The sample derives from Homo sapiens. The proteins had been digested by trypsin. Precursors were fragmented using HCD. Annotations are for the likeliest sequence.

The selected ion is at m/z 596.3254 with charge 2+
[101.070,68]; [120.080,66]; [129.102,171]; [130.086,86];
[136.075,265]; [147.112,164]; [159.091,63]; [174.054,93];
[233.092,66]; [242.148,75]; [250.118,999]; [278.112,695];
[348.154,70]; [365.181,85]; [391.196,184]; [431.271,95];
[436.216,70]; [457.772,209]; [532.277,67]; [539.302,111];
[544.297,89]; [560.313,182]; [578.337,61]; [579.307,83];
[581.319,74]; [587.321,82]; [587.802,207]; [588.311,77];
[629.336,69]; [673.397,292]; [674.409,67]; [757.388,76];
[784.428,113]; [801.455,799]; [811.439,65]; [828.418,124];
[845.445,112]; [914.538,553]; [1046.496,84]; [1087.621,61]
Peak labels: y1 +K = 147.112 | y3 +RQ = 431.271 | y4 +E = 560.313 | y5 +I = 673.397 | y6 +Q = 801.455 | y7 +I = 914.538 | y7²⁺ = 457.772 | y8²⁺ +Y = 539.302 | b2 +NY = 278.112 | b3 +I = 391.196 | y1-H2O = 129.102 | y1-NH3 = 130.086 | y6-NH3 = 784.428 | a2 = 250.118 | precursor-H2O²⁺ = 587.321 | IQ internal = 242.148 | imm(Q) = 101.070 | imm(Y) = 136.075
Leading candidate: NYIQIERQK - 0.99
Modified residues: none | Formula: C52H86N16O16 | Calculated mass: 1190.6408 Da | Precursor error: -3.8 ppm | Share of listed intensity explained: 74% | From protein: E3 ubiquitin-protein ligase TRIM22 (TRIM22, Q8IYM9) | Protein's organism: Homo sapiens | Neutral mass: 1190.636 Da | Stretches of unproven order: R7-Q8